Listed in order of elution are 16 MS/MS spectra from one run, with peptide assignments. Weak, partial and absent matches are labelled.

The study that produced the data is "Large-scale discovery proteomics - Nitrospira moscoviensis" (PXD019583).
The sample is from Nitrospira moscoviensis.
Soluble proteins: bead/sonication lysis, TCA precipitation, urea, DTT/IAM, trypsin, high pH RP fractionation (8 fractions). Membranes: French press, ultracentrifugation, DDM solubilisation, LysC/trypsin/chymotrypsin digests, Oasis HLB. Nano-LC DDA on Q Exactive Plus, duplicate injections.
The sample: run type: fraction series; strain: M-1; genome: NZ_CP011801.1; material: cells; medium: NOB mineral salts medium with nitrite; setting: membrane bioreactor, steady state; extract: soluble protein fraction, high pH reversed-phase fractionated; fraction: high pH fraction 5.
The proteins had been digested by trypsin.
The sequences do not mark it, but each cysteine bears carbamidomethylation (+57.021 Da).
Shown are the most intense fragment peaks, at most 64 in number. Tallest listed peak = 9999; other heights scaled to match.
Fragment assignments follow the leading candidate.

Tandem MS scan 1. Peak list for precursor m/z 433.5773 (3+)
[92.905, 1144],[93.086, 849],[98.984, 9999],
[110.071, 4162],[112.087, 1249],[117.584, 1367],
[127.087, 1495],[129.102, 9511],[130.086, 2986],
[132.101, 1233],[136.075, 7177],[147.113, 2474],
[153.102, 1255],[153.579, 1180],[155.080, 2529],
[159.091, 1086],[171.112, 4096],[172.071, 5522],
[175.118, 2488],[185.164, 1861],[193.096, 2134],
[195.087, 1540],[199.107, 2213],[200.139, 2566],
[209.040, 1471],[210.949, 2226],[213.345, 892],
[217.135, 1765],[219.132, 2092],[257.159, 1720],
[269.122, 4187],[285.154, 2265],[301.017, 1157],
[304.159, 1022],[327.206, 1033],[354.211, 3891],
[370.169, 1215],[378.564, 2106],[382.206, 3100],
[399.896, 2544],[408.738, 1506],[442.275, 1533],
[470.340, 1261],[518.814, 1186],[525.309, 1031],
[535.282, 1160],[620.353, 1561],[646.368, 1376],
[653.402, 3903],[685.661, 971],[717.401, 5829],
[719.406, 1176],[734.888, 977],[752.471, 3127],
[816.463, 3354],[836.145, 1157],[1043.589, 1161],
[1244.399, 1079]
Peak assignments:
| m/z | ion |
|---|---|
| 147.113 | y_1 |
| 646.368 | y_5 |
| 717.401 | y_6 |
| 816.463 | y_7 |
| 408.738 | y_7^2+ |
| 1043.589 | y_9 |
| 399.896 | y_11^3+ |
| 199.107 | b_2 |
| 370.169 | b_4 |
| 129.102 | y_1-H2O |
| 130.086 | y_1-NH3 |
| 653.402 | y_6-CH4SO |
| 752.471 | y_7-CH4SO |
| 171.112 | a_2 |
| 112.087 | imm(R-NH3) |
Matches:
- TPGNIVAVRPM(ox)K - secure
Molecular formula: C56H99N17O16S; Theoretical neutral mass: 1297.7176 Da; Share of listed intensity explained: 34%; Protein match: Cell shape-determining protein MreB (mreB, A0A0K2G8L5); Taxon: Nitrospira moscoviensis

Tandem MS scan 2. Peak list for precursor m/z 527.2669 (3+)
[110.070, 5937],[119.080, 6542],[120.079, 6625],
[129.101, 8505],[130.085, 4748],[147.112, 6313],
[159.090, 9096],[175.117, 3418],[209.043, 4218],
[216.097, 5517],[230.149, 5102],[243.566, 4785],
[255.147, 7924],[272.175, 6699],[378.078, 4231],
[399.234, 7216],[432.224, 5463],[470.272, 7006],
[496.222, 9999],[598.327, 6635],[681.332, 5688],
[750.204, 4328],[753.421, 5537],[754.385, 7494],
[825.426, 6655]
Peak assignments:
| m/z | ion |
|---|---|
| 147.112 | y_1 |
| 496.222 | y_4 |
| 399.234 | b_3 |
| 470.272 | b_4 |
| 598.327 | b_5 |
| 129.101 | y_1-H2O |
| 130.085 | y_1-NH3 |
| 432.224 | y_4-CH4SO |
| 825.426 | b_8-H2O |
| 216.097 | int(SGA) |
Matches:
- RIEAQTGSGALAM(ox)MK - uncertain
- RIEAQTGSGALAMM(ox)K - uncertain
These differ only in where the modification sits.
Protein match: Alanine--tRNA ligase (alaS, A0A0K2GD80); Taxon: Nitrospira moscoviensis

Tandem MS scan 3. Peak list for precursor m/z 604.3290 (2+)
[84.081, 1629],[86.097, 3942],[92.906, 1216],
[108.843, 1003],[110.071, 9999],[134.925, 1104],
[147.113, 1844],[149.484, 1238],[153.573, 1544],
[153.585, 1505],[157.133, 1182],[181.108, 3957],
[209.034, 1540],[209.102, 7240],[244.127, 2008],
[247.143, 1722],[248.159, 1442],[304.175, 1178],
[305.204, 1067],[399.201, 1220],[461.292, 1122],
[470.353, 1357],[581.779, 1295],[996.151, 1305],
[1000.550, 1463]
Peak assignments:
| m/z | ion |
|---|---|
| 147.113 | y_1 |
| 399.201 | y_3 |
| 209.102 | b_2 |
| 244.127 | y_2-H2O |
| 304.175 | b_3-H2O |
| 181.108 | a_2 |
| 247.143 | int(VF) |
| 84.081 | imm(K-NH3) |
| 86.097 | imm(L/I) |
| 110.071 | imm(H) |
Matches:
- HALGAIVFHDK - probable
Molecular formula: C56H86N16O14; Theoretical neutral mass: 1206.6509 Da; Share of listed intensity explained: 64%; Protein match: Dephospho-CoA kinase (coaE, A0A0K2G924); Taxon: Nitrospira moscoviensis

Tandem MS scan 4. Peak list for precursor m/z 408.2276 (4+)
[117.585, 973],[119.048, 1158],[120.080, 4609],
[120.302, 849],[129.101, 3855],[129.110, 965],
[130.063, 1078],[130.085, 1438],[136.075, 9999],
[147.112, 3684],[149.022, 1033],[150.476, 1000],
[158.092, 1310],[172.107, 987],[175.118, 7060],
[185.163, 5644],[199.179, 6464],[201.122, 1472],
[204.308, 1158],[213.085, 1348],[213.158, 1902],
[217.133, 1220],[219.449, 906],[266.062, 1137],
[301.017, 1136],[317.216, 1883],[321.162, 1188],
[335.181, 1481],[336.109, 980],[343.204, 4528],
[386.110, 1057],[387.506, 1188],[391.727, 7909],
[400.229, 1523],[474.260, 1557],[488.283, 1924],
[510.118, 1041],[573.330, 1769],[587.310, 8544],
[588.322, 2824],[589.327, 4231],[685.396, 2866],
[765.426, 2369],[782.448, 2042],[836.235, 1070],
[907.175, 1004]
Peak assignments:
| m/z | ion |
|---|---|
| 147.112 | y_1 |
| 317.216 | y_3 |
| 488.283 | y_5 |
| 589.327 | y_6 |
| 765.426 | b_7 |
| 129.101 | y_1-H2O |
| 130.085 | y_1-NH3 |
| 136.075 | imm(Y) |
Matches:
- KHEVTVAYITGNGLK - probable
Molecular formula: C73H120N20O22; Theoretical neutral mass: 1628.8886 Da; Share of listed intensity explained: 25%; Protein match: Threonine synthase (thrC, A0A0K2GD70); Taxon: Nitrospira moscoviensis

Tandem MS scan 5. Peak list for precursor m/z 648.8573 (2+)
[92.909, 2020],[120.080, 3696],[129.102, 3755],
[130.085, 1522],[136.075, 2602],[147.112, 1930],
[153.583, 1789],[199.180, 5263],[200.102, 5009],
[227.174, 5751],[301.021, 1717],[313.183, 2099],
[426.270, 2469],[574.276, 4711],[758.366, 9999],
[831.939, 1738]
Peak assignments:
| m/z | ion |
|---|---|
| 147.112 | y_1 |
| 574.276 | y_5 |
| 758.366 | y_7 |
| 227.174 | b_2 |
| 426.270 | b_4 |
| 129.102 | y_1-H2O |
| 130.085 | y_1-NH3 |
| 199.180 | a_2 |
| 200.102 | int(AQ) |
| 313.183 | int(IAQ) |
Matches:
- LIAQIPSPDSQK - probable
Molecular formula: C57H97N15O19; Theoretical neutral mass: 1295.7085 Da; Share of listed intensity explained: 76%; Protein match: Uncharacterized protein (NITMOv2_3056, A0A0K2GES9); Taxon: Nitrospira moscoviensis

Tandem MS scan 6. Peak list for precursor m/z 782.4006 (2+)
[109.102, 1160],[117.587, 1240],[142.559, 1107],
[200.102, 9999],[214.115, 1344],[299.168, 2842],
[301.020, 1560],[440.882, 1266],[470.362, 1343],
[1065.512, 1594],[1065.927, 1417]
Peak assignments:
| m/z | ion |
|---|---|
| 1065.512 | y_10 |
| 200.102 | b_2 |
| 299.168 | b_3 |
Matches:
- AQVVTLDSAVTNM(ox)AK - uncertain

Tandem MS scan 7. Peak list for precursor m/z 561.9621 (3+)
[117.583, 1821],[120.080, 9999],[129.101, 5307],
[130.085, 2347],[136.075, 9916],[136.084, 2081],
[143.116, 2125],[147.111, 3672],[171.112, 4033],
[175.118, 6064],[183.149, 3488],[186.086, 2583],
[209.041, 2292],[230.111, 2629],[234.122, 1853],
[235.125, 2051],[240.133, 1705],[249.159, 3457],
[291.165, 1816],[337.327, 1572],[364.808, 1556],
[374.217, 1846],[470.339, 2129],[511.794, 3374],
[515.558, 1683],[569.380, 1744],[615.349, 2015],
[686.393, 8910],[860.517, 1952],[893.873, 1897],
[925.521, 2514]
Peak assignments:
| m/z | ion |
|---|---|
| 175.118 | y_1 |
| 374.217 | y_3 |
| 615.349 | y_5 |
| 686.393 | y_6 |
| 230.111 | b_2 |
Matches:
- TQQTTNNPIAQLAQR - probable
Molecular formula: C69H118N24O25; Theoretical neutral mass: 1682.8700 Da; Share of listed intensity explained: 21%; Protein match: Uncharacterized protein (NITMOv2_1370, A0A0K2GB31); Taxon: Nitrospira moscoviensis

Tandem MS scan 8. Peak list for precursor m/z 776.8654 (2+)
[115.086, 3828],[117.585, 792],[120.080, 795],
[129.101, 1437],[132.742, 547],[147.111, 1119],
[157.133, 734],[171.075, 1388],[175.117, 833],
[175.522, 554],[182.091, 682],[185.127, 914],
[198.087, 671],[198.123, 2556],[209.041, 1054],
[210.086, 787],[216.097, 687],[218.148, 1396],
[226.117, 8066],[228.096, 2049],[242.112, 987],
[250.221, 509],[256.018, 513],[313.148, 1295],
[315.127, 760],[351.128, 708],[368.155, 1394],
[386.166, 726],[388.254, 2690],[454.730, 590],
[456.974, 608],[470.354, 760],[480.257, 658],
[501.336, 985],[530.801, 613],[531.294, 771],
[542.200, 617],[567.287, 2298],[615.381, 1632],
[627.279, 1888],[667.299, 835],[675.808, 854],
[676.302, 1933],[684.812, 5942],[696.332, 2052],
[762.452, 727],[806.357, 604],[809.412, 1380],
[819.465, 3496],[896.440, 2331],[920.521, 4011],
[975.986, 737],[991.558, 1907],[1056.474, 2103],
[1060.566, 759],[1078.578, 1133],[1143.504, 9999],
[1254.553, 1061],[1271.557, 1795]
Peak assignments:
| m/z | ion |
|---|---|
| 175.117 | y_1 |
| 480.257 | y_4 |
| 567.287 | y_5 |
| 696.332 | y_6 |
| 809.412 | y_7 |
| 896.440 | y_8 |
| 1056.474 | y_9 |
| 1143.504 | y_10 |
| 1271.557 | y_11 |
| 684.812 | y_12^2+ |
| 185.127 | b_2 |
| 1254.553 | y_11-NH3 |
| 627.279 | y_11-H2O^2+ |
| 675.808 | y_12-H2O^2+ |
| 676.302 | y_12-NH3^2+ |
| 157.133 | a_2 |
| 313.148 | int(PQS) |
| 120.080 | imm(F) |
Matches:
- LAPQSCSLESSFAR - probable
Molecular formula: C65H105N19O23S; Theoretical neutral mass: 1551.7351 Da; Share of listed intensity explained: 41%; Protein match: Uncharacterized protein (NITMOv2_0434, A0A0K2G7F9); Taxon: Nitrospira moscoviensis

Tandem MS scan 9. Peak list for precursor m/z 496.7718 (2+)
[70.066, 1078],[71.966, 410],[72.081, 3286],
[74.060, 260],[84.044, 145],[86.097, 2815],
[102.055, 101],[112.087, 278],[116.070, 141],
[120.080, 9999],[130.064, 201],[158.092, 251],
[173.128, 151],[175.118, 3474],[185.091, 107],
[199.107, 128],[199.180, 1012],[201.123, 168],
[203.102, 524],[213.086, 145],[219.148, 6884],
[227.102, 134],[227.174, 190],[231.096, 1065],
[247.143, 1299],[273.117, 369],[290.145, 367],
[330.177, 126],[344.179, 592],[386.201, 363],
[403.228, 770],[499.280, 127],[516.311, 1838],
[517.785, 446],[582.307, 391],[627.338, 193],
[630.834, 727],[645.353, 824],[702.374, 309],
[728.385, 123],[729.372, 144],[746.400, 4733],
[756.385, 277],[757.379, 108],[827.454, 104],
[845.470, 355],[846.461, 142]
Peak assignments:
| m/z | ion |
|---|---|
| 175.118 | y_1 |
| 290.145 | y_2 |
| 403.228 | y_3 |
| 516.311 | y_4 |
| 645.353 | y_5 |
| 746.400 | y_6 |
| 845.470 | y_7 |
| 247.143 | b_2 |
| 158.092 | y_1-NH3 |
| 273.117 | y_2-NH3 |
| 386.201 | y_3-NH3 |
| 499.280 | y_4-NH3 |
| 627.338 | y_5-H2O |
| 728.385 | y_6-H2O |
| 729.372 | y_6-NH3 |
| 827.454 | y_7-H2O |
| 330.177 | b_3-H2O |
| 219.148 | a_2 |
| 173.128 | int(VT-CO) |
| 199.180 | int(LL-CO) |
| 201.123 | int(VT) |
| 203.102 | int(TE-CO) |
| 213.086 | int(TE-H2O) |
| 227.174 | int(LL) |
| 231.096 | int(TE) |
| 344.179 | int(TEL) |
| 72.081 | imm(V) |
| 74.060 | imm(T) |
| 84.044 | imm(E-H2O) |
| 86.097 | imm(L/I) |
| 102.055 | imm(E) |
| 112.087 | imm(R-NH3) |
| 120.080 | imm(F) |
Matches:
- FVTELLDR - secure
Molecular formula: C45H73N11O14; Theoretical neutral mass: 991.5338 Da; Share of listed intensity explained: 90%; Protein match: Nitrogen regulatory protein P-II (glnB, A0A0K2GFB2); Taxon: Nitrospira moscoviensis

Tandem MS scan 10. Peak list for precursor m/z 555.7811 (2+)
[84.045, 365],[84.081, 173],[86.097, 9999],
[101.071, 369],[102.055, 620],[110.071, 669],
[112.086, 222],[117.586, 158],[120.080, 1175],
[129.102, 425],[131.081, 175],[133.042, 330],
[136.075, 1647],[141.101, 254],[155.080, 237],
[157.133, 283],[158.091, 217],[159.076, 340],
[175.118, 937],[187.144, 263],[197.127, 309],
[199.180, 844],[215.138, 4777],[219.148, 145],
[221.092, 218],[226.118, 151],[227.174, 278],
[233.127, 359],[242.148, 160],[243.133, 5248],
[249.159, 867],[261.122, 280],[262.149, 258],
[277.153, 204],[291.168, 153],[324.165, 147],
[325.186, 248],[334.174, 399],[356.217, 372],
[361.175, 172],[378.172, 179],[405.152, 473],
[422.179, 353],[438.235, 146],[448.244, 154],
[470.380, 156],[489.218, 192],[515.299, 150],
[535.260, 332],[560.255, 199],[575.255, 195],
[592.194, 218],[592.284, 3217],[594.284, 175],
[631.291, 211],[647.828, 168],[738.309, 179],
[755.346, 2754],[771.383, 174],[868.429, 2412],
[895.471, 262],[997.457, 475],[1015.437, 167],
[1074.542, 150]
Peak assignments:
| m/z | ion |
|---|---|
| 175.118 | y_1 |
| 262.149 | y_2 |
| 422.179 | y_3 |
| 535.260 | y_4 |
| 592.284 | y_5 |
| 755.346 | y_6 |
| 378.172 | y_6^2+ |
| 868.429 | y_7 |
| 243.133 | b_2 |
| 356.217 | b_3 |
| 158.091 | y_1-NH3 |
| 405.152 | y_3-NH3 |
| 575.255 | y_5-NH3 |
| 215.138 | a_2 |
| 221.092 | int(YG) |
| 249.159 | int(LY-CO) |
| 277.153 | int(LY) |
| 334.174 | int(LYG) |
| 84.045 | imm(E-H2O) |
| 86.097 | imm(L/I) |
| 102.055 | imm(E) |
| 112.086 | imm(R-NH3) |
| 133.042 | imm(C(cam)) |
| 136.075 | imm(Y) |
Matches:
- LELYGLCSR - secure
Molecular formula: C48H79N13O15S; Theoretical neutral mass: 1109.5539 Da; Share of listed intensity explained: 77%; Protein match: Ferric uptake regulation protein (fur, A0A0K2G8T7); Taxon: Nitrospira moscoviensis

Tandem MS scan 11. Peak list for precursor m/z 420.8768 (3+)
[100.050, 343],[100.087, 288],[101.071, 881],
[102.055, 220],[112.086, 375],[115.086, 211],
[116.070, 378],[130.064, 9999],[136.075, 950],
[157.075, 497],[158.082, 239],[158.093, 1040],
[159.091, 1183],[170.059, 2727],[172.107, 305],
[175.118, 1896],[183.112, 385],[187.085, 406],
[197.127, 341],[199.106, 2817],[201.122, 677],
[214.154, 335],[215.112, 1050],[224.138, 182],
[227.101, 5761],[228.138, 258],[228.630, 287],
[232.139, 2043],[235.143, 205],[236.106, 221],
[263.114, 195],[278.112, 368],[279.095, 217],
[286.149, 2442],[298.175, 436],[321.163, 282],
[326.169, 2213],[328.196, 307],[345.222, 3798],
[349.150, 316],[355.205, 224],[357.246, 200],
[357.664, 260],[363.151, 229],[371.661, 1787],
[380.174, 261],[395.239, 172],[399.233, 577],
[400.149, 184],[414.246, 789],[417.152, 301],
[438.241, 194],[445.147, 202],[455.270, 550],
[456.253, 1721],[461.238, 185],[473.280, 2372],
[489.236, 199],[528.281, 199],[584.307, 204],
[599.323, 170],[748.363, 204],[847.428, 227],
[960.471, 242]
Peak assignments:
| m/z | ion |
|---|---|
| 748.363 | y_7 |
| 456.253 | b_4 |
| 224.138 | b_2-H2O |
| 438.241 | b_4-H2O |
| 101.071 | a_1 |
| 214.154 | a_2 |
Matches:
- QLVDGGFGDPQK - uncertain
Probable co-eluting peptide: PEVYNWQLGR (3+), giving y_1 175.118, b_2 227.101, y_2 232.139, b_3 326.169, y_3 345.222, y_4 473.280, b_4 489.236

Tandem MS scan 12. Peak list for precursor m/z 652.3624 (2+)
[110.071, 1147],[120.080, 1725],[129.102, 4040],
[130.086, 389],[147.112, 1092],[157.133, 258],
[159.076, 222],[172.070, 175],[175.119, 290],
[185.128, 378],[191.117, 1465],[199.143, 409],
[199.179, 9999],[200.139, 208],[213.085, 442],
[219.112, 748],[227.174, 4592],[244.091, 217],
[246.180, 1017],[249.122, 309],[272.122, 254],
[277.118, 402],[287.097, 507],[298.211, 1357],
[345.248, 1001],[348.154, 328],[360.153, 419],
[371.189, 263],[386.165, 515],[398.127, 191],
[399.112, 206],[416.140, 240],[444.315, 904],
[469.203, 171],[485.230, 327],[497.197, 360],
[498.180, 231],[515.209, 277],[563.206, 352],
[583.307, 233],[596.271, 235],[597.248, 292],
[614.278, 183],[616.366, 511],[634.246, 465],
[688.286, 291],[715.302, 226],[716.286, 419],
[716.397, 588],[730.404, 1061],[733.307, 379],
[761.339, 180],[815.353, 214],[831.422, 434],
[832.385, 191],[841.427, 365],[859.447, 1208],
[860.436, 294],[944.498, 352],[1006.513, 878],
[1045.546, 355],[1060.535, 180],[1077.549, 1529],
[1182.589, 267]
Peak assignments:
| m/z | ion |
|---|---|
| 147.112 | y_1 |
| 246.180 | y_2 |
| 345.248 | y_3 |
| 444.315 | y_4 |
| 616.366 | y_6 |
| 730.404 | y_7 |
| 859.447 | y_8 |
| 1006.513 | y_9 |
| 1077.549 | y_10 |
| 227.174 | b_2 |
| 298.211 | b_3 |
| 129.102 | y_1-H2O |
| 130.086 | y_1-NH3 |
| 199.179 | a_2 |
| 157.133 | int(IA-CO) |
| 172.070 | int(NG) |
| 185.128 | int(IA) |
| 191.117 | int(AF-CO) |
| 199.143 | int(VV) |
| 219.112 | int(AF) |
| 244.091 | int(EN) |
| 249.122 | int(FE-CO) |
| 272.122 | int(GDV) |
| 277.118 | int(FE) |
| 287.097 | int(NGD) |
| 348.154 | int(AFE) |
| 371.189 | int(GDVV) |
| 386.165 | int(NGDV) |
| 416.140 | int(ENGD) |
| 120.080 | imm(F) |
Matches:
- IIAFENGDVVVK - secure
Molecular formula: C60H98N14O18; Theoretical neutral mass: 1302.7184 Da; Share of listed intensity explained: 77%; Protein match: DUF3386 family protein (NITMOv2_2388, A0A0K2GCX5); Taxon: Nitrospira moscoviensis

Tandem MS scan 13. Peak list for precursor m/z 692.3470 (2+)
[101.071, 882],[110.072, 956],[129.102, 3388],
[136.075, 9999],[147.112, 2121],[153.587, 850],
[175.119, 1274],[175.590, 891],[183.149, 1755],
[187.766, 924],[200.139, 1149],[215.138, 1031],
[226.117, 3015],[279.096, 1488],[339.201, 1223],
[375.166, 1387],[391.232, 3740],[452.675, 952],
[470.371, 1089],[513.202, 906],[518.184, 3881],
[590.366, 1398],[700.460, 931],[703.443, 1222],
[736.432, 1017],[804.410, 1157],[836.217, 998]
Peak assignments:
| m/z | ion |
|---|---|
| 147.112 | y_1 |
| 391.232 | y_3 |
| 590.366 | y_5 |
| 703.443 | y_6 |
| 518.184 | b_5 |
| 129.102 | y_1-H2O |
| 200.139 | int(AK) |
| 279.096 | int(YD) |
| 101.071 | imm(Q) |
| 136.075 | imm(Y) |
Matches:
- (pyro)-QGAYDYLAKPFK - probable
Molecular formula: C67H94N14O18; Theoretical neutral mass: 1382.6871 Da; Share of listed intensity explained: 59%; Protein match: Acetoacetate metabolism regulatory protein AtoC (atoC, A0A0K2G9H9); Taxon: Nitrospira moscoviensis

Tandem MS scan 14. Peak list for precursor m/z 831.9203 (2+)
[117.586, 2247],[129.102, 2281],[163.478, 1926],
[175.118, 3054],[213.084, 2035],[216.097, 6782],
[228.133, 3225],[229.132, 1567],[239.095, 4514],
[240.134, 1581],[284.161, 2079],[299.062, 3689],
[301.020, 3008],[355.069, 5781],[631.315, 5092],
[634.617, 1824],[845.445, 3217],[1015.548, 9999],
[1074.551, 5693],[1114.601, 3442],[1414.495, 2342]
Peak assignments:
| m/z | ion |
|---|---|
| 175.118 | y_1 |
| 631.315 | y_6 |
| 845.445 | y_8 |
| 1015.548 | y_10 |
| 216.097 | b_2 |
| 229.132 | y_2-NH3 |
| 228.133 | int(AVG) |
Matches:
- SQFDAVGLTLGAEQAR - probable
Molecular formula: C71H115N21O25; Theoretical neutral mass: 1661.8373 Da; Share of listed intensity explained: 44%; Protein match: Glutamate synthase [NADPH] small chain (gltD, A0A0K2GGQ9); Taxon: Nitrospira moscoviensis

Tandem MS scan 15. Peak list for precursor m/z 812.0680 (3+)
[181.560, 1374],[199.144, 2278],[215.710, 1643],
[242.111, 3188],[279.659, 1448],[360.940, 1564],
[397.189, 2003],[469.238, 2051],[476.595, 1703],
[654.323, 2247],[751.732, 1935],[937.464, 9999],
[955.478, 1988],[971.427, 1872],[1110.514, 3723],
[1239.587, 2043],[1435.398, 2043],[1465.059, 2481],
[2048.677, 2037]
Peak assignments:
| m/z | ion |
|---|---|
| 654.323 | y_6 |
| 937.464 | y_9 |
| 469.238 | y_9^2+ |
| 397.189 | b_3-NH3 |
Matches:
- QWVLDRQDVDELPSVTSAYGR - uncertain

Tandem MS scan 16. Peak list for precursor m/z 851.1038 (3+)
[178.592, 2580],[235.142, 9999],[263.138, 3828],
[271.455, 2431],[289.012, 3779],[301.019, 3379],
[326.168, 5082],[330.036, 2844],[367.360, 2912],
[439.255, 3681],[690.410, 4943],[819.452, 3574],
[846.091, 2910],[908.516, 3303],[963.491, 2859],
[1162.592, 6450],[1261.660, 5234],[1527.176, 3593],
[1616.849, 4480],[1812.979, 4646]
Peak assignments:
| m/z | ion |
|---|---|
| 690.410 | y_7 |
| 819.452 | y_8 |
| 1162.592 | y_11 |
| 1261.660 | y_12 |
| 1616.849 | y_15 |
| 1812.979 | y_17 |
| 263.138 | b_2 |
| 235.142 | a_2 |
| 326.168 | int(PVE) |
| 439.255 | int(PVEL) |
Matches:
- VYGGQSM(ox)PVELIVDEVESGLTGKK - probable
Molecular formula: C111H183N27O39S; Theoretical neutral mass: 2550.2887 Da; Share of listed intensity explained: 63%; Protein match: Pyruvate:ferredoxin oxidoreductase alpha subunit (forA, A0A0K2G835); Taxon: Nitrospira moscoviensis